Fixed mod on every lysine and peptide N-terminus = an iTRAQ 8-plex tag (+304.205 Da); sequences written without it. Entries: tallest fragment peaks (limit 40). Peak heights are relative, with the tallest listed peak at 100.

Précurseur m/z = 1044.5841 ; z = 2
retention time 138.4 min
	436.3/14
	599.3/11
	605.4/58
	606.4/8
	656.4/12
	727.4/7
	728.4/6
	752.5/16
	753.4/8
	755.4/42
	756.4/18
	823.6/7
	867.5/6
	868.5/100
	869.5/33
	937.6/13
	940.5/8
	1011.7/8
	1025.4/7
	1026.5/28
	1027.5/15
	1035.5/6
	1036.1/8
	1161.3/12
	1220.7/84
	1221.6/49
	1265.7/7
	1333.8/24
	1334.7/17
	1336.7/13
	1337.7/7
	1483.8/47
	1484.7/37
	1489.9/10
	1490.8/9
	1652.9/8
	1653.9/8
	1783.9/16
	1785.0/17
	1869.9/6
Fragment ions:
b1 436.3
b2 599.3
y3 605.4
y3 13C 606.4
b3 656.4
a4 727.4
y4 752.5
y4 13C 753.4
b4 755.4
b4 13C 756.4
y5 823.6
b5 868.5
b5 13C 869.5
y6 937.6
precursor-H2O²⁺ 1035.5
y8 1220.7
y8 13C 1221.6
b8 1265.7
y9 1333.8
y9 13C 1334.7
b9 1336.7
b9 13C 1337.7
b10 1483.8
b10 13C 1484.7
y11 1489.9
y11 13C 1490.8
y12 1652.9
y12 13C 1653.9
Likeliest peptide: MYGVLPWNAFPGK (confidence 0.99)
Mods: only the fixed ones
Error: +2.3 ppm
Backbone bonds with an ion: 9 of 12
Measured neutral mass: 2087.154 Da

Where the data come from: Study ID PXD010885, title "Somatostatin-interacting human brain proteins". The sample analysed here came from Homo sapiens. Affinity capture interactome study identifying human brain proteins that bind somatostatin. Biotinylated SST28, SST14 and a truncated control peptide (SST14Δ7–10) were used as baits on streptavidin beads with frontal lobe extracts from three non-dementia brains; eluates were iTRAQ 8-plex labelled and pooled for relative quantitation. Sample conditions: material: brain frontal lobe extract; clinical group: non-dementia postmortem; extract: streptavidin affinity capture eluate with biotinylated somatostatin peptide baits; mixed baits: SST28, SST14, SST14Δ7–10 control. Peptides were generated by digestion with trypsin. Fragmentation by CID; spectra measured on Orbitrap Fusion ETD. Fragment m/z values are accurate only to about 0.5.